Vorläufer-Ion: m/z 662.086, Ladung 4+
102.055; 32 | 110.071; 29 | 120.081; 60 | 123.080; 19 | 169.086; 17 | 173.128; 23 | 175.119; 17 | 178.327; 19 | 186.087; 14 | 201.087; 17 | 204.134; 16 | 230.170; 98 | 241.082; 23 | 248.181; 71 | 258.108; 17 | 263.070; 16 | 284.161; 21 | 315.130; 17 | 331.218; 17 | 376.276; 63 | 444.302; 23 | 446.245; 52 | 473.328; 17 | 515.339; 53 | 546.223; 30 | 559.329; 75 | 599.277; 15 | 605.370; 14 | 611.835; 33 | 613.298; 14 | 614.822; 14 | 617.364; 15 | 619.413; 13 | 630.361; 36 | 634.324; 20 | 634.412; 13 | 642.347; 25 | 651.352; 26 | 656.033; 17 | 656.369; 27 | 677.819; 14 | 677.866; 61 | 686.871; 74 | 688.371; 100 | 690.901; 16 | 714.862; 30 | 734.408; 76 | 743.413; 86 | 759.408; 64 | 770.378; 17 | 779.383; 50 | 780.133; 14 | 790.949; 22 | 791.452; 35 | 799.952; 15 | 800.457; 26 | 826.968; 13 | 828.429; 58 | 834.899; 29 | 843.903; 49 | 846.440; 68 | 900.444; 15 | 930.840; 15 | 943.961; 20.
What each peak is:
* 102.06 = imm(E)
* 110.07 = imm(H)
* 230.17 = tag ion
* 376.28 = y1
* 446.25 = b2
* 559.33 = b3
* 614.82 = y9^2
* 688.37 = b4
* 714.86 = y11^2
* 759.41 = b5
* 770.38 = y12-H2O^2
* 779.38 = y12^2
* 834.90 = y13-H2O^2
* 843.90 = y13^2
* 846.44 = b6
* 900.44 = y14^2
* 943.96 = y15^2
Top candidate: (+229.16)-SELQ(+0.98)ASLEEAEASLEHEEGK(+229.16)
Confidence: very high, 99%
PTMs: a TMT 6/10/11-plex tag on the N-terminus, deamidation on Q4 and a TMT 6/10/11-plex tag on K20
Calculated monoisotopic mass: 2644.3121 Da
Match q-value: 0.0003
From protein: Myosin-4 (Myh4, Q5SX39)
Organism: Mus musculus
Order not fixed by the main ion series: S1-E2, A10-E11, A12-G19

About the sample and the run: Organism: Mus musculus. The sample: strain: C57BL/6J; material: quadriceps muscle; extract: TiO2 phosphopeptide enrichment (acetyl-lysine flow-through); sex: male; mixed groups: young, aged, aged + Corylin, pooled reference. Cleaved with trypsin. Spectrometer: Orbitrap Fusion Lumos.